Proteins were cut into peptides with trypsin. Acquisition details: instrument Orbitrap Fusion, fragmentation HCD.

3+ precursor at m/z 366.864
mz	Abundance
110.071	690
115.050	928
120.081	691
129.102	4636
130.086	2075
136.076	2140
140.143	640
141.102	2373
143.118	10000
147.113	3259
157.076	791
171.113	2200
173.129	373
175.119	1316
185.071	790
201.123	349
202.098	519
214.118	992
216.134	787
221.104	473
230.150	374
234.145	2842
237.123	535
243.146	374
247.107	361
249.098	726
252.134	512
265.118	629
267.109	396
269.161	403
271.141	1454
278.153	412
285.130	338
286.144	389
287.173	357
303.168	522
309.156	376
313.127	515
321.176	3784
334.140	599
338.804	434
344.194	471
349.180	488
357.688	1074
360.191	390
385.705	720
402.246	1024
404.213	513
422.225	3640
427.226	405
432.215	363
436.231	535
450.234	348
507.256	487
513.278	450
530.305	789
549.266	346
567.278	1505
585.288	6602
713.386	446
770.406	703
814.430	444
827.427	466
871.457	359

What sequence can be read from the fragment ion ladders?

The 3+ precursor ion, m/z 366.864, has neutral mass 1097.570 Da.

y series (read from the C-terminus; start 19.018, water plus a proton):
y1 147.113: +128.095 = K
y2 234.145: +87.032 = S
y3 321.176: +87.031 = S
y4 422.225: +101.049 = T
y5 585.288: +163.063 = Y
y ion 827.427: +242.139 = perhaps E + L/I, or K + N (order unknown)
Intact peptide (MH+) less the final y ion: 271.15 = residues not identified by this step

Reading, N- to C-terminus: (271.15 Da)(242.139 Da)YTSSK (unresolved stretches are given as masses).

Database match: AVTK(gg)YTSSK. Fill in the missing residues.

271.15: AVT, 271.153 by calculation
242.139: K(gg), 242.138 by calculation
Calculated mass 1097.572 Da; observed 1097.570 Da.

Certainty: secure, 99%
Fragment ions: 143.118: a2, 585.288: y5, 129.102: y1-18, 321.176: y3, 422.225: y4, 147.113: y1, 234.145: y2, 171.113: b2, 136.076: imm Y, 130.086: y1-17, 567.278: y5-18, 216.134: y2-18, 265.118: internal-YT, 237.123: internal-YT-28, 303.168: y3-18, 404.213: y4-18, 507.256: internal-TK(gg)Y, 344.194: internal-TK(gg), 827.427: y6, 173.129: internal-VT-28, 247.107: internal-YT-18, 201.123: internal-VT